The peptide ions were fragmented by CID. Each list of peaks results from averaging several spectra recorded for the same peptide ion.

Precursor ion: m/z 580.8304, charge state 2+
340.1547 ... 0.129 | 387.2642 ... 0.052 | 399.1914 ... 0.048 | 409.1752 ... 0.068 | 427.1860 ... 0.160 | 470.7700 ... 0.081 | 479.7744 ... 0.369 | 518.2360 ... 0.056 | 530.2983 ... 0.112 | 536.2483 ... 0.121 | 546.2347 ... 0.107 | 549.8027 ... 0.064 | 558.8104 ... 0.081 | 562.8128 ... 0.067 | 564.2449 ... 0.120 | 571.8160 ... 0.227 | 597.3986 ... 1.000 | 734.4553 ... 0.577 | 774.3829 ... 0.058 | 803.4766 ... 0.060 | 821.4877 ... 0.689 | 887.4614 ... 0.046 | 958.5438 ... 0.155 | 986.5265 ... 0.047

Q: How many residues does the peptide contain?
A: Number of residues: 10.

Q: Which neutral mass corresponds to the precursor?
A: 1159.646 Da, from (m/z − 1.00728) × 2.

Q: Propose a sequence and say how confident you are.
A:
- TTHSHPILVR (0.99)

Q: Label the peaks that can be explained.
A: 387.26 -> y3+, 597.40 -> y5+, 734.46 -> y6+, 821.49 -> y7+, 958.54 -> y8+, 479.77 -> y8++, 530.30 -> y9++, 340.15 -> b3+, 427.19 -> b4+, 564.24 -> b5+, 774.38 -> b7+, 887.46 -> b8+, 986.53 -> b9+, 803.48 -> y7-H2O+, 470.77 -> y8-H2O++, 409.18 -> b4-H2O+, 546.23 -> b5-H2O+, 399.19 -> a4+, 536.25 -> a5+, 571.82 -> precursor-H2O++